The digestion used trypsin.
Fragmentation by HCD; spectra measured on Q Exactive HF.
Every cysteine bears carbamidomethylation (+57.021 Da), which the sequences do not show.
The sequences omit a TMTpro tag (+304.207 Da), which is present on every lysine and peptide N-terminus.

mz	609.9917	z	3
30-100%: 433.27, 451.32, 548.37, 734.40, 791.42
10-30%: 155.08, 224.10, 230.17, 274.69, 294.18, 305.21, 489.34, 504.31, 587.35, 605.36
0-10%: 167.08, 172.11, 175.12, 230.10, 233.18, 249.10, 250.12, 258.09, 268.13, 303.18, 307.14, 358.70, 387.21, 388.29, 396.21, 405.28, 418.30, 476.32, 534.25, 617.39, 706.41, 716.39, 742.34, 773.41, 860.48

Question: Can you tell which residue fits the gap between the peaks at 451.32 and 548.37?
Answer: Observed difference: 97.05. Matching residue: proline (P). Residue mass: 97.05.

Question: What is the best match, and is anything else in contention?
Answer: QATEGPCTMPK (0.99)

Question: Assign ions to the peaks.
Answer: 155.08 is int. GP | 230.10 is int. PC-CO | 258.09 is int. PC | 274.69 is y2 2+ | 305.21 is cleaved tag | 405.28 is a1 | 433.27 is b1 | 451.32 is y1 | 476.32 is a2 | 504.31 is b2 | 548.37 is y2 | 587.35 is b3-H2O | 605.36 is b3 | 706.41 is a4 | 716.39 is b4-H2O | 734.40 is b4 | 773.41 is b5-H2O | 791.42 is b5

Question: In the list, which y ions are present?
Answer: y1 and y2.

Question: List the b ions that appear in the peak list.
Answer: b1, b2, b3, b4 and b5.